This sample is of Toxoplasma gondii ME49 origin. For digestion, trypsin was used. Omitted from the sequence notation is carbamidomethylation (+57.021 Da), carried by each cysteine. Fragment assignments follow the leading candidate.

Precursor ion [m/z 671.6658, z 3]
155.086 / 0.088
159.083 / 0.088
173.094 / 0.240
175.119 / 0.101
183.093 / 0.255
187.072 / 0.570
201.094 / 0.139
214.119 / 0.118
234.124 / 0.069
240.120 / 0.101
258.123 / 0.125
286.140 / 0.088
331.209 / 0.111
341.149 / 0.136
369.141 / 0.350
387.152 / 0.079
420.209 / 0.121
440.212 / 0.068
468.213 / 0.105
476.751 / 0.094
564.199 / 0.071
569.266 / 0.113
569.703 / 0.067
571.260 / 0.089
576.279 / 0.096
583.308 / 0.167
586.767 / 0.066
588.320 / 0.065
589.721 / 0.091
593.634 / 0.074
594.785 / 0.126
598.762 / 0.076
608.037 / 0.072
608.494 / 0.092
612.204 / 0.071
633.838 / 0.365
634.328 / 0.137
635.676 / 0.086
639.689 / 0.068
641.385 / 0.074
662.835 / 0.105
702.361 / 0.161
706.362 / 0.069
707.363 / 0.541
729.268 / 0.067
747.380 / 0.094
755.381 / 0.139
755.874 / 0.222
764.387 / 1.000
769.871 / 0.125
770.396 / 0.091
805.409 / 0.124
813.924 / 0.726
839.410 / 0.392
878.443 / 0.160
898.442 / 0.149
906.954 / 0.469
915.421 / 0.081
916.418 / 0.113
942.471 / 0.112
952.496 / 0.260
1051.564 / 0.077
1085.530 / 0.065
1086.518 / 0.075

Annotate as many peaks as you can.
175.119 y1, 331.209 y3, 839.410 y7, 420.209 y7++, 952.496 y8, 476.751 y8++, 1051.564 y9, 583.308 y10++, 633.838 y11++, 707.363 y12++, 764.387 y13++, 813.924 y14++, 878.443 y15++, 906.954 y16++, 942.471 y17++, 387.152 b4, 755.381 y13-H2O++, 755.874 y13-NH3++, 805.409 y14-NH3++, 898.442 y16-NH3++, 369.141 b4-H2O, 468.213 b5-H2O, 173.094 a2, 187.072 internal GE, 214.119 internal VN, 286.140 internal GEV

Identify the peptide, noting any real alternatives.
EAGEVNFTNVLHNQEGVR
Estimated probability: 0.99
Lower-ranked matches: -

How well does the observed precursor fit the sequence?
Calculated m/z: 671.6643; error: +2.2 ppm.

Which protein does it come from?
RNA recognition motif-containing protein (TGME49_304760, S8GDK9), residues 343 to 360.